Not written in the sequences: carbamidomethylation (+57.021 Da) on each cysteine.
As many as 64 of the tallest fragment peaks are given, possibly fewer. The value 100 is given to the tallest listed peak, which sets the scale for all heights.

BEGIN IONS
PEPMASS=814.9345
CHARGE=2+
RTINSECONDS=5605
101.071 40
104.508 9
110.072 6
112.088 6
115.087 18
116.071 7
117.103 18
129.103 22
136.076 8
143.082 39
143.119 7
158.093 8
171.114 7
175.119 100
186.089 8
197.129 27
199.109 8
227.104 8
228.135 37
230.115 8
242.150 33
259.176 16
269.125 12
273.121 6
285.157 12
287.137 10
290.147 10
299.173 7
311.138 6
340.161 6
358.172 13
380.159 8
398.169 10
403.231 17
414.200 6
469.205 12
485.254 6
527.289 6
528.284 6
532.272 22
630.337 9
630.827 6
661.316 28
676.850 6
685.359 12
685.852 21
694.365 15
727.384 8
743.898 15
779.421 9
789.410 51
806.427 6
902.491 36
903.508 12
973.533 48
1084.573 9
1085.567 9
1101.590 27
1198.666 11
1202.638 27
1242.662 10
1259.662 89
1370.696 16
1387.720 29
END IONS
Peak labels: 175.119 -> y1; 290.147 -> y2; 403.231 -> y3; 532.272 -> y4; 661.316 -> y5; 789.410 -> y6; 902.491 -> y7; 973.533 -> y8; 1101.590 -> y9; 1202.638 -> y10; 1259.662 -> y11; 630.337 -> y11^2; 1387.720 -> y12; 694.365 -> y12^2; 743.898 -> y13^2; 779.421 -> y14^2; 143.082 -> b2; 242.150 -> b3; 528.284 -> b6; 158.093 -> y1-NH3; 273.121 -> y2-NH3; 1084.573 -> y9-NH3; 1370.696 -> y12-NH3; 685.359 -> y12-H2O^2; 685.852 -> y12-NH3^2; 115.087 -> a2; 806.427 -> p-NH3^2; 143.119 -> internal AV-CO; 171.114 -> internal AV; 186.089 -> internal QG; 228.135 -> internal VQ; 230.115 -> internal TQ; 269.125 -> internal QGT-H2O; 285.157 -> internal VQG; 287.137 -> internal QGT; 299.173 -> internal AVQ; 358.172 -> internal GTQA; 101.071 -> immonium Q; 112.088 -> immonium R-NH3
Putative peptide: AAVQGTQAIKEEIDR
P(correct): 99%
PTMs: none
Chemical formula: C68H117N21O25
Calculated mass: 1627.8529 Da
Mass error: +0.9 ppm
Share of listed intensity explained: 78%
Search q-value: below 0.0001
From protein: Chaperone protein ClpB (clpB, Q7WHB6)
Residues: 466-480
Precursor neutral mass: 1627.854 Da

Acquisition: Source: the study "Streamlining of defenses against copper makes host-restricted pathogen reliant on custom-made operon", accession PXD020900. The sample comes from Bordetella bronchiseptica. Conditions of this sample: material: cells; medium: Stainer-Scholte medium. Digestion protease: trypsin. MS/MS acquired on Q Exactive.